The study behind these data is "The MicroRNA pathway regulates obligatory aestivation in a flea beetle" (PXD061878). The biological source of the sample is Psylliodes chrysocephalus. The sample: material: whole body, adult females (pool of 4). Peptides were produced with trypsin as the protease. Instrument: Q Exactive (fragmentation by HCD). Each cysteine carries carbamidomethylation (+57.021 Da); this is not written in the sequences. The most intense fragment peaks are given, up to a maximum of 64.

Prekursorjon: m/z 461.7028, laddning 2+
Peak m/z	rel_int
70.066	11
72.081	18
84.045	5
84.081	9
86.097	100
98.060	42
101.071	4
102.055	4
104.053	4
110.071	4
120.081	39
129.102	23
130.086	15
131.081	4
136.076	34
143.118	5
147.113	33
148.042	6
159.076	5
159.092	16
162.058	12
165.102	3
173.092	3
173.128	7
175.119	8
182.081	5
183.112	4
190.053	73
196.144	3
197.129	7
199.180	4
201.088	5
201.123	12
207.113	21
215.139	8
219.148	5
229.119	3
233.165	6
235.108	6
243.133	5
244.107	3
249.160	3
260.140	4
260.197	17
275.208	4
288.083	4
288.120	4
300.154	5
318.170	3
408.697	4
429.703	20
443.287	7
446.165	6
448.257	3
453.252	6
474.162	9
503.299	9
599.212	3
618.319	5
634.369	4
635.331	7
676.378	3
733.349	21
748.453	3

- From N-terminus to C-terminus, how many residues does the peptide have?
  Its length is 7 residues.

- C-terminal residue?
  That is lysine (K).

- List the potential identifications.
  (+42.01)-M(+15.99)DDGWIK, 99%

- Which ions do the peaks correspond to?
  84.081,Imm-K-NH3
86.097,Imm-L/I
104.053,Imm-M
129.102,y1-H2O
130.086,y1-NH3
147.113,y1
159.092,Imm-W
162.058,a1
190.053,b1
244.107,internal GW
260.197,y2
288.083,internal DDG
429.703,precursor-CH4SO 2+
474.162,internal DDGW
503.299,y4
599.212,b5-CH4SO
618.319,y5
733.349,y6

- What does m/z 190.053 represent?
  The ion at m/z 190.053 is b1, corresponding to the first residue (M), charge 1+.

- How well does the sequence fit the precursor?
  The theoretical m/z is 461.7024, which gives an error of +0.9 ppm.

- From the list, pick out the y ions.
  y1, y2, y4, y5 and y6.

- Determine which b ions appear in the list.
  b1.